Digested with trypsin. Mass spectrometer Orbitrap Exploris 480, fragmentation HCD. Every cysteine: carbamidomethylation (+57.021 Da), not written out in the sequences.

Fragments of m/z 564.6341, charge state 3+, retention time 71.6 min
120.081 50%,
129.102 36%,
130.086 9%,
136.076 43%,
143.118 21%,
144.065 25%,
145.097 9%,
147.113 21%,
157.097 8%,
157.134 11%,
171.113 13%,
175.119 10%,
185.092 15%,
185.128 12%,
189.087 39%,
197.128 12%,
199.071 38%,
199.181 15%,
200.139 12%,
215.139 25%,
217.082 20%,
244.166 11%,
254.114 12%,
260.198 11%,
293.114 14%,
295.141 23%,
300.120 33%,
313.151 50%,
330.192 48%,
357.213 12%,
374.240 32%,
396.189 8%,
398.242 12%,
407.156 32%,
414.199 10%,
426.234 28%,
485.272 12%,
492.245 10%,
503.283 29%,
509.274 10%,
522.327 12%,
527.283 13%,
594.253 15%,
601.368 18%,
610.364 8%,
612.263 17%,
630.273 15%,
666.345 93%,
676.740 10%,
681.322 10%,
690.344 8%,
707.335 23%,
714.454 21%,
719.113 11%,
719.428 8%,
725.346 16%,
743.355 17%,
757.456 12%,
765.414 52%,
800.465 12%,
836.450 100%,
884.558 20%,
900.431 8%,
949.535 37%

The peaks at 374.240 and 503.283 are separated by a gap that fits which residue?
Gap: 129.043 | Match: glutamate (E) | Residue mass: 129.043

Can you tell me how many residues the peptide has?
Its length is 15 residues.

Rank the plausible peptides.
DTTPSQILAVYENLK
Estimated confidence: 0.99

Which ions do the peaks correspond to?
y1-H2O 129.10, y1-NH3 130.09, imm Y 136.08, int AV-CO 143.12, y1 147.11, int PS-CO 157.10, int LA-CO 157.13, int AV 171.11, int PS 185.09, int LA 185.13, a2 189.09, b2-H2O 199.07, b2 217.08, y2 260.20, int YE 293.11, int PSQ-H2O 295.14, b3-H2O 300.12, int PSQ 313.15, y3-NH3 357.21, y3 374.24, int YEN 407.16, int TPSQ 414.20, int PSQI 426.23, y4-H2O 485.27, y4 503.28, b6-H2O 612.26, b6 630.27, y5 666.35, b7-H2O 725.35, b7 743.36, y6 765.41, y7 836.45, y8 949.54

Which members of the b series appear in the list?
b2, b6 and b7.